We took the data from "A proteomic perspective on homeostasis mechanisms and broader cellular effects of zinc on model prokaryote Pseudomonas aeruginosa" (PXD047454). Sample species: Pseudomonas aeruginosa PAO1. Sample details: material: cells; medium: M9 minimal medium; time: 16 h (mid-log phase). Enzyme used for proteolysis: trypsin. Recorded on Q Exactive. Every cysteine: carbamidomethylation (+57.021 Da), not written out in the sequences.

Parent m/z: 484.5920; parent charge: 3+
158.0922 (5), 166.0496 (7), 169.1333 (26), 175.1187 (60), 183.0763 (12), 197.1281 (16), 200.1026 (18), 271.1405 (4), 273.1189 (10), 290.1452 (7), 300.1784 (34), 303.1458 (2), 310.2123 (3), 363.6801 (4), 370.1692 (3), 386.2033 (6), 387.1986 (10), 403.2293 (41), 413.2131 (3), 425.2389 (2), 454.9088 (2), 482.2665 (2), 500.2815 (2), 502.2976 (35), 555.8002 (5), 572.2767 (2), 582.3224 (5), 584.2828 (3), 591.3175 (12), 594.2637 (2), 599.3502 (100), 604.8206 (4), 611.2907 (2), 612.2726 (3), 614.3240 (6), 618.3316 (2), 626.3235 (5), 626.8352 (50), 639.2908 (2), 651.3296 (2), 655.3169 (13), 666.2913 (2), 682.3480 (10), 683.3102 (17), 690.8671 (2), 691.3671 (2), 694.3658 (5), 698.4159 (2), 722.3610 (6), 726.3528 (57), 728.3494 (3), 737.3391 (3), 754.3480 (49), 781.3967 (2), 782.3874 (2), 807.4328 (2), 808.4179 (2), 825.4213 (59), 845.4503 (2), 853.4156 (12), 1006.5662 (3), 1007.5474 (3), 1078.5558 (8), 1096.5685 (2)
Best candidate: no confident match
Neutral mass: 1450.754 Da